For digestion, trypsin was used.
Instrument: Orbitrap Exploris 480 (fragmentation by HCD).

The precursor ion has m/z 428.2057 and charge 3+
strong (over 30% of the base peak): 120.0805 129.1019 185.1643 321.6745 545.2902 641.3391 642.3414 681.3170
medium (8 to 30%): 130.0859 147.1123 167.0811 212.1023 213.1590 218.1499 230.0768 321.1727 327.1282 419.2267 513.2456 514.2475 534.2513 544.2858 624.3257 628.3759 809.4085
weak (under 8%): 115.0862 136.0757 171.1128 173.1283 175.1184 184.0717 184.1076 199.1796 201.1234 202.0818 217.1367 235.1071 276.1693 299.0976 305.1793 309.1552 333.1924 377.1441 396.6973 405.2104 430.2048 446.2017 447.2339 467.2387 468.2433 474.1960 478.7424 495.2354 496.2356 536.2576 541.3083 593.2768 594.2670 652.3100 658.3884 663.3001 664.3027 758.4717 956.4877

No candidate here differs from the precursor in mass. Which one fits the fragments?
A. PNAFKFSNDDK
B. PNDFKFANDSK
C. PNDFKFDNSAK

C. A count of matched b and y ions gives 5 for A, 12 for B and 15 for C.

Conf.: confident
What each peak is:
| m/z | ion |
|---|---|
| 147.1123 | y1 +K |
| 218.1499 | y2 +A |
| 305.1793 | y3 +S |
| 419.2267 | y4 +N |
| 534.2513 | y5 +D |
| 681.3170 | y6 +F |
| 809.4085 | y7 +K |
| 405.2104 | y7^2 |
| 956.4877 | y8 +F |
| 478.7424 | y8^2 |
| 536.2576 | y9^2 +D |
| 593.2768 | y10^2 +N |
| 212.1023 | b2 +PN |
| 327.1282 | b3 +D |
| 474.1960 | b4 +F |
| 129.1019 | y1-H2O |
| 130.0859 | y1-NH3 |
| 201.1234 | y2-NH3 |
| 663.3001 | y6-H2O |
| 396.6973 | y7-NH3^2 |
| 184.1076 | a2 |
| 446.2017 | a4 |
| 377.1441 | internal NDF |
| 120.0805 | imm(F) |